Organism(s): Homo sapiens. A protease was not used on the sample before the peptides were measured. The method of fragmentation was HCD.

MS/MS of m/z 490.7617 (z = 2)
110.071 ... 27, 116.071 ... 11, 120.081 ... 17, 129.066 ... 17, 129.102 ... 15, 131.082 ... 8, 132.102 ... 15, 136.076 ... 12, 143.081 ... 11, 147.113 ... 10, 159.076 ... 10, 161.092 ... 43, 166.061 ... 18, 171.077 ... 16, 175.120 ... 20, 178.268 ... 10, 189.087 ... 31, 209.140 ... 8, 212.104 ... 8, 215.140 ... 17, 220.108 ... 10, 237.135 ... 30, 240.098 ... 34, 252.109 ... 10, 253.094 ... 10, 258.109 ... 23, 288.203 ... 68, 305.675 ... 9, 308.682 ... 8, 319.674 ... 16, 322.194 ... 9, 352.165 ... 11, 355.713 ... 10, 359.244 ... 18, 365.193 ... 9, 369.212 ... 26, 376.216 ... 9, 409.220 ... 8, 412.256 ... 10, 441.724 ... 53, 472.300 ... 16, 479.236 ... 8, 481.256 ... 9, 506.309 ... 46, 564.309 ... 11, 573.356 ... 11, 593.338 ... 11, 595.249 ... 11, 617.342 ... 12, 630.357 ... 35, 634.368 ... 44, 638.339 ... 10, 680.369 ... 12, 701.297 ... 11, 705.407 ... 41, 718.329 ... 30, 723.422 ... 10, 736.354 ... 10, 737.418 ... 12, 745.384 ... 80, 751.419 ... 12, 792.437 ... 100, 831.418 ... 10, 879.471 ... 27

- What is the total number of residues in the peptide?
  Peptide length = 9 residues.

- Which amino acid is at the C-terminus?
  R = arginine.

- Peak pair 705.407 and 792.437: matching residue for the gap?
  The gap equals 87.030 and corresponds to serine (S), which has a residue mass of 87.032.

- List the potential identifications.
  {"TSSAQFALR": "99%"}

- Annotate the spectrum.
  - 120.081: imm. F
- 161.092: a2
- 171.077: b2-H2O
- 175.120: y1
- 189.087: b2
- 258.109: b3-H2O
- 288.203: y2
- 359.244: y3
- 506.309: y4
- 617.342: y5-NH3
- 634.368: y5
- 705.407: y6
- 792.437: y7
- 879.471: y8

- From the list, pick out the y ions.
  y1, y2, y3, y4, y5, y6, y7 and y8.